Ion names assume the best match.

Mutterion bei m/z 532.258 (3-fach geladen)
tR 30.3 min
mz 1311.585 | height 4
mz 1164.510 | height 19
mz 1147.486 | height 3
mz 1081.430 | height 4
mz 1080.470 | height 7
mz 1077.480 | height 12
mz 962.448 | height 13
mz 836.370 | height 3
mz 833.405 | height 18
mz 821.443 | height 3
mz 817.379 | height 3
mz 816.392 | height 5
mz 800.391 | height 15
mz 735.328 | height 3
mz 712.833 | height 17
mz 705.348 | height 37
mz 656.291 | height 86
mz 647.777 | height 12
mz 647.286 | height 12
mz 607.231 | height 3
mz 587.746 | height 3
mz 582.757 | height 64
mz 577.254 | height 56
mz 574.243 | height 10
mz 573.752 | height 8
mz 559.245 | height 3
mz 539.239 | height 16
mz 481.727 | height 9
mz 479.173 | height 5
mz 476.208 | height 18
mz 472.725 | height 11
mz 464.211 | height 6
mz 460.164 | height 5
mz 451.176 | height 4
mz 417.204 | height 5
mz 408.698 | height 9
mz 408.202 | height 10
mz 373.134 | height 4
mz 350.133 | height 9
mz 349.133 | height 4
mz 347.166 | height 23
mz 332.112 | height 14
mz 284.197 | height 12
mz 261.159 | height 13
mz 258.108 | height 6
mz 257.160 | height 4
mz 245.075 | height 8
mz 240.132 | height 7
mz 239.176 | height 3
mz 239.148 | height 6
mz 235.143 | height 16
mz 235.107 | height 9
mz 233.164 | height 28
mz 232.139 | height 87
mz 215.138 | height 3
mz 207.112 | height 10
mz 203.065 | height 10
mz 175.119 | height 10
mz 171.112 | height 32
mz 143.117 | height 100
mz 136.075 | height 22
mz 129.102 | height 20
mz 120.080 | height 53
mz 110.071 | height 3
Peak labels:
120.08	imm(F)
143.12	a2
171.11	b2
175.12	y1
203.07	internal SD
207.11	internal FS-CO
232.14	y2
233.16	internal IF-CO
235.11	internal FS
245.08	internal DE
257.16	internal QK
258.11	internal EQ
261.16	internal IF
284.20	b3
347.17	y3
350.13	internal FSD
373.13	internal DEQ
408.20	y7-H2O++
408.70	y7-NH3++
417.20	y7++
460.16	internal SDEQ
472.73	y8-H2O++
476.21	y4
479.17	internal FSDE
481.73	y8++
539.24	y9++
559.25	y5-H2O
573.75	y10-H2O++
574.24	y10-NH3++
577.25	y5
582.76	y10++
647.29	y11-H2O++
647.78	y11-NH3++
656.29	y11++
705.35	y6
712.83	y12++
833.41	y7
962.45	y8
1077.48	y9
1147.49	y10-NH3
1164.51	y10
1311.59	y11
Possible identities:
  GLIFSDEQKTEN(+0.98)GR: secure
Elemental formula: C67H107N19O26; Monoisotopic mass: 1593.7635 Da; Explained intensity: 85%; Bond coverage: 12 of 13; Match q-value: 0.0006; Residues the ladder does not order: G1-L2

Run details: enzyme=trypsin. Tandem mass spectra were obtained on Orbitrap Exploris 480 by means of HCD fragmentation.